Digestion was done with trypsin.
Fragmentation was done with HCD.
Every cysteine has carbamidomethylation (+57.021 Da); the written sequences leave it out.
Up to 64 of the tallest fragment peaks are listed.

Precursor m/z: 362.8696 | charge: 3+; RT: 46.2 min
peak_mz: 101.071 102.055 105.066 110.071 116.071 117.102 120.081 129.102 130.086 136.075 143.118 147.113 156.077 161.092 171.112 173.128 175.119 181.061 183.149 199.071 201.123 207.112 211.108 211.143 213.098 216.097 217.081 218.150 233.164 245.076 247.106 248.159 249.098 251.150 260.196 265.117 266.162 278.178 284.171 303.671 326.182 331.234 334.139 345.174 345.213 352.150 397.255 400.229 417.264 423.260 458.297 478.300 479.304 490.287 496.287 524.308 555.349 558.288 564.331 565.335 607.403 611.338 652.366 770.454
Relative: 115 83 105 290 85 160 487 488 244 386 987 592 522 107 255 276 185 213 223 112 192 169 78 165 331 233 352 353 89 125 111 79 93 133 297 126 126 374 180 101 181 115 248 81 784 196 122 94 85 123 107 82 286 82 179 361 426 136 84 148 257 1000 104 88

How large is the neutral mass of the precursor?
Applying (m/z − 1.00728) × 3 yields 1085.587 Da.

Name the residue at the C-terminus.
It is lysine (K).

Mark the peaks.
- y(1), 147.113
- y(2), 284.171
- y(3), 397.255
- y(6), 770.454
- y(1)-H2O, 129.102
- y(1)-NH3, 130.086
- y(2)-H2O, 266.162
- a(2), 161.092
- imm. Q, 101.071
- imm. H, 110.071
- imm. Y, 136.075

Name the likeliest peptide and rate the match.
TSQYPLLHK (confidence 0.99)

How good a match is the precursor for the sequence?
m/z calculated: 362.8696. Resulting error: 0.0 ppm.

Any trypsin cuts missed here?
Zero missed sites.

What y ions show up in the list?
y1, y2, y3 and y6.

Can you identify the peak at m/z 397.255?
At m/z 397.255: y(3), corresponding to the last 3 residues (LHK), charge 1+.